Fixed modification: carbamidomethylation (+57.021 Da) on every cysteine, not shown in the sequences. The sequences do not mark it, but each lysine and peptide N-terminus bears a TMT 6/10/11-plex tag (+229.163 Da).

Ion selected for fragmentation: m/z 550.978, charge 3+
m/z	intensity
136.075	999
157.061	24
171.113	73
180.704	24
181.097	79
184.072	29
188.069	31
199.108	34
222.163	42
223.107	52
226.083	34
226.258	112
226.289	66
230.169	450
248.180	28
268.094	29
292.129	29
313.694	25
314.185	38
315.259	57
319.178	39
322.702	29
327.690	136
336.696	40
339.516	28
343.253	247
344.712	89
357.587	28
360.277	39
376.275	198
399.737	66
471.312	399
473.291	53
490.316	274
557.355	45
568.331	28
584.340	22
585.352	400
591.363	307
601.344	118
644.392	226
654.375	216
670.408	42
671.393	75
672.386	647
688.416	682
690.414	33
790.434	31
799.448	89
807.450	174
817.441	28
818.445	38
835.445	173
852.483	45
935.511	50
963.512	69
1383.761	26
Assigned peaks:
136.08  imm Y
171.11  PT-CO internal
181.10  PT-H2O internal
199.11  PT internal
230.17  tag ion
292.13  YQ internal
315.26  a1
343.25  b1
344.71  y4²⁺
376.28  y1
399.74  y5-H2O²⁺
471.31  b2
473.29  y2-NH3
490.32  y2
557.36  a3
568.33  b3-NH3
585.35  b3
591.36  y3
644.39  a4
654.38  b4-H2O
670.41  y4-H2O
671.39  y4-NH3
672.39  b4
688.42  y4
799.45  y5-NH3
807.45  a5
817.44  b5-H2O
835.45  b5
935.51  a6
963.51  b6
Hits:
#1 LQNSYQPTNK (very strong, 99%)
Modifications: only the fixed ones; Formula: C67[13C]8H121N17[15N]2O22; Share of listed intensity explained: 84%; Cleavages seen: 9 of 9; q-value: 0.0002; Protein: Probable ATP-dependent RNA helicase DDX46 (DDX46, Q7L014); Taxon: Homo sapiens; Measured neutral mass: 1649.912 Da; Residues whose order the peaks leave open: none

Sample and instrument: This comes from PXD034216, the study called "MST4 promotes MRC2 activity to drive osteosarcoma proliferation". Organism: Homo sapiens. Experimental condition: strain: SaOS-2; material: osteosarcoma cells; tmt mix: MST4 overexpression and empty vector control, three replicates each. The protease used was trypsin. Recorded with HCD fragmentation (instrument: Orbitrap Fusion).